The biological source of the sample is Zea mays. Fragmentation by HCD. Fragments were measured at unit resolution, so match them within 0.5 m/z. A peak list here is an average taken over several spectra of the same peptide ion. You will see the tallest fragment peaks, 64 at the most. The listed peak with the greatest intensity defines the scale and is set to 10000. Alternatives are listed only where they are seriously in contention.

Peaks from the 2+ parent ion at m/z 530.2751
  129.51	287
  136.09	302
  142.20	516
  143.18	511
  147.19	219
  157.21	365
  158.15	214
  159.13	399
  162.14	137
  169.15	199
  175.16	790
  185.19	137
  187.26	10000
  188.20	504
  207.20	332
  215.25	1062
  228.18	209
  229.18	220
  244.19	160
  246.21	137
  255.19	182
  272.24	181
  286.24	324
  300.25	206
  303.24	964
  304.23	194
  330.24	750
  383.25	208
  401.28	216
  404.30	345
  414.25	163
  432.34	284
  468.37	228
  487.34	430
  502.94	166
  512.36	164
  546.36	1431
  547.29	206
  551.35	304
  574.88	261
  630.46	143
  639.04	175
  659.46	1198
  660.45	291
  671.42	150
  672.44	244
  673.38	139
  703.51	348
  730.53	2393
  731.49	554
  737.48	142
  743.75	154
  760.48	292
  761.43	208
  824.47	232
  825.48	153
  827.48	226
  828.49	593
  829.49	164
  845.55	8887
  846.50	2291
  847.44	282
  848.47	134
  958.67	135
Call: TIDALNEQR
Est. probability: 0.99
Competing matches: none
Mods: none; Elemental formula: C43H74N14O17
Assigned peaks:
175.16,y1
303.24,y2
432.34,y3
546.36,y4
659.46,y5
730.53,y6
845.55,y7
215.25,b2
330.24,b3
401.28,b4
157.21,y1-H2O
286.24,y2-NH3
827.48,y7-H2O
828.49,y7-NH3
383.25,b4-H2O
187.26,a2
547.29,y4 iso1
660.45,y5 iso1
731.49,y6 iso1
829.49,y7-NH3 iso1
846.50,y7 iso1